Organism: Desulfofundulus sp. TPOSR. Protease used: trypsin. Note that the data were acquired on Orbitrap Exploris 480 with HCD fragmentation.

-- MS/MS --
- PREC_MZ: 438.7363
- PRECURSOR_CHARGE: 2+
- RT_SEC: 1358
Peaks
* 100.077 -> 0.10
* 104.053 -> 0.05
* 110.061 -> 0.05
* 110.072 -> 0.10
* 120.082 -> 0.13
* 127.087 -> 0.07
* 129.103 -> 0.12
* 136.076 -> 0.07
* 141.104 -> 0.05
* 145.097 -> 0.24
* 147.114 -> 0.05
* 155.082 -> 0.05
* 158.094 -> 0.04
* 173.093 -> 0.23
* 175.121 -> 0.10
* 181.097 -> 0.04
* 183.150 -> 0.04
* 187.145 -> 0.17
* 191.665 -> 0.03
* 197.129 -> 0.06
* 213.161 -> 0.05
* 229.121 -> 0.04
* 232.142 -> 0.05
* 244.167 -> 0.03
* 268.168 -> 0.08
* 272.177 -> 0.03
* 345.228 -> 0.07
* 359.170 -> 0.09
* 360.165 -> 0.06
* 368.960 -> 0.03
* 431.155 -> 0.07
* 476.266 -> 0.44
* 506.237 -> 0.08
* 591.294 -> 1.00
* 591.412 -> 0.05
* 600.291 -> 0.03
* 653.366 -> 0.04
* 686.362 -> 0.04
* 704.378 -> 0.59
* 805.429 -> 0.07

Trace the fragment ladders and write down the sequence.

For the precursor at m/z 438.7363 in charge state 2+, the neutral mass is 875.458 Da.

y-ion series, C-terminus onward, starting at 19.018 (water plus a proton):
y1 175.121: +156.103 = R
y2 232.142: +57.021 = G
y3 345.228: +113.086 = L/I
y4 476.266: +131.038 = M
y5 591.294: +115.028 = D
y6 704.378: +113.084 = L/I
y7 805.429: +101.051 = T
Last y -> MH+ (whole peptide): 71.04 = A

The peptide matched here is ATIDMLGR; its mass is calculated as 875.453 Da. The masses do not tell L from I, so that choice is not read from the ladders.

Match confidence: 99%
Fragment ions: 104.05 (Imm-M) | 145.10 (a2) | 155.08 (b2-H2O) | 158.09 (y1-NH3) | 173.09 (b2) | 175.12 (y1) | 229.12 (internal ID) | 232.14 (y2) | 268.17 (b3-H2O) | 345.23 (y3) | 476.27 (y4) | 591.29 (y5) | 686.36 (y6-H2O) | 704.38 (y6) | 805.43 (y7)